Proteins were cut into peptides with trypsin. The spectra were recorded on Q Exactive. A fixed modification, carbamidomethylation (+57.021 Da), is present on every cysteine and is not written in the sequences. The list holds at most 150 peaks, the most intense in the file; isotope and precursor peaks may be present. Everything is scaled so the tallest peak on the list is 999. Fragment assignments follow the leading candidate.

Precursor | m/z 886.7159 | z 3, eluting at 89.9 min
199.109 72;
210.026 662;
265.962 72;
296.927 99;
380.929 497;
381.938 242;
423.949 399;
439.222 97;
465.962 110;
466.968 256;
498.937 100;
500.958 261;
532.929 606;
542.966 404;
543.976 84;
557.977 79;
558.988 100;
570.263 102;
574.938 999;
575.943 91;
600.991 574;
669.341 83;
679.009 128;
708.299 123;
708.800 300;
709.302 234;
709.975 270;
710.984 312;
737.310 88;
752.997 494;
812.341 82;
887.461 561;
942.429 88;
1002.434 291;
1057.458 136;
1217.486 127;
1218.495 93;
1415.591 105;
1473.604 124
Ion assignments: b9 1002.434, y9 1057.458, y10 1217.486, y12++ 708.299, y12 1415.591, y4 570.263, y3 439.222, y10 isotope 1218.495, y8 942.429
Potential peptides:
#1 DADEKSPCVLAGPTCDSADVMYEK (0.90)
Modified residues: only the fixed ones | Formula: C109H172N28O43S3 | Theoretical neutral mass: 2657.1295 Da | Precursor mass error: -1.4 ppm | Intensity explained: 12% | Backbone bonds with an ion: 7 of 23 | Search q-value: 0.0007 | Residues whose order the peaks leave open: D1-V9, L10-G12, P13-T14, S17-V20, Y22-K24